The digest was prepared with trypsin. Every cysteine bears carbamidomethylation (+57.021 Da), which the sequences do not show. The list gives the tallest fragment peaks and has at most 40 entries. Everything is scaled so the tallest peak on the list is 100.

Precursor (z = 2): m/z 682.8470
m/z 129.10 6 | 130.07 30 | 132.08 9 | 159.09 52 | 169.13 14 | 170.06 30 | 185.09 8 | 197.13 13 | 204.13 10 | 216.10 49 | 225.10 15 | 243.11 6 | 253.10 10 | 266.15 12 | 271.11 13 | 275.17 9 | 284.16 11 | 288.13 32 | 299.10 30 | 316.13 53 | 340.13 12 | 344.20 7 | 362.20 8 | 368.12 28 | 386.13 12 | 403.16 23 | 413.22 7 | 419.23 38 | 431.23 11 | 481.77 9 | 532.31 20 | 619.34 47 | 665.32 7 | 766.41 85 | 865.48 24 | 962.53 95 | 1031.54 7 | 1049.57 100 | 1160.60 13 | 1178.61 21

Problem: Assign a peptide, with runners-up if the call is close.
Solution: WESPVFSIGSAGK
Match probability: 0.99
Could also be: none

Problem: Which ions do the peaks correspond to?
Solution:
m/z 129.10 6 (y1-18) | 130.07 30 (unassigned) | 132.08 9 (unassigned) | 159.09 52 (imm(W)) | 169.13 14 (int. PV-28) | 170.06 30 (unassigned) | 185.09 8 (int. SP) | 197.13 13 (int. PV) | 204.13 10 (y2) | 216.10 49 (unassigned) | 225.10 15 (unassigned) | 243.11 6 (unassigned) | 253.10 10 (unassigned) | 266.15 12 (int. SPV-18) | 271.11 13 (unassigned) | 275.17 9 (y3) | 284.16 11 (int. SPV) | 288.13 32 (a2) | 299.10 30 (unassigned) | 316.13 53 (b2) | 340.13 12 (unassigned) | 344.20 7 (y4-18) | 362.20 8 (y4) | 368.12 28 (unassigned) | 386.13 12 (unassigned) | 403.16 23 (b3) | 413.22 7 (unassigned) | 419.23 38 (y5) | 431.23 11 (int. SPVF) | 481.77 9 (y10(2+)) | 532.31 20 (y6) | 619.34 47 (y7) | 665.32 7 (unassigned) | 766.41 85 (y8) | 865.48 24 (y9) | 962.53 95 (y10) | 1031.54 7 (y11-18) | 1049.57 100 (y11) | 1160.60 13 (y12-18) | 1178.61 21 (y12)